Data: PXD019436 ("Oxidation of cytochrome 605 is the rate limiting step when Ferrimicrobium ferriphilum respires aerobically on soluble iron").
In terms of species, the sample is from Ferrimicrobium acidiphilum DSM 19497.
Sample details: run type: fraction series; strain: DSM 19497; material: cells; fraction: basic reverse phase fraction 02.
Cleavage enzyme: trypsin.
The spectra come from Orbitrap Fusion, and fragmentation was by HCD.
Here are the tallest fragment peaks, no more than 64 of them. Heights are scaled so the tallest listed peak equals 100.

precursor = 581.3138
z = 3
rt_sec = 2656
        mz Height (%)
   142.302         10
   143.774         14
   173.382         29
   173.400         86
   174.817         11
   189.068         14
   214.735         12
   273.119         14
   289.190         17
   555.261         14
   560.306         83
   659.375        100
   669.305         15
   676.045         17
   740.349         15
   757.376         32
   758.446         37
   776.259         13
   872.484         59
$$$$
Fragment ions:
y3: 289.190
y6: 560.306
y7: 659.375
y8: 758.446
y9: 872.484
b2: 189.068
b8: 757.376
b6-NH3: 555.261
b7-NH3: 669.305
b8-NH3: 740.349
Matches: {"GMANVVNALNVVGDVAAK": 0.90}
Theoretical neutral mass: 1740.9193 Da
Error: +0.2 ppm
Matched intensity: 65%
Cleavages seen: 7 of 17
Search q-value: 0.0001
Taxon: Ferrimicrobium acidiphilum
Stretches of unproven order: G1-M2, A3-A8, G13-V15, A16-K18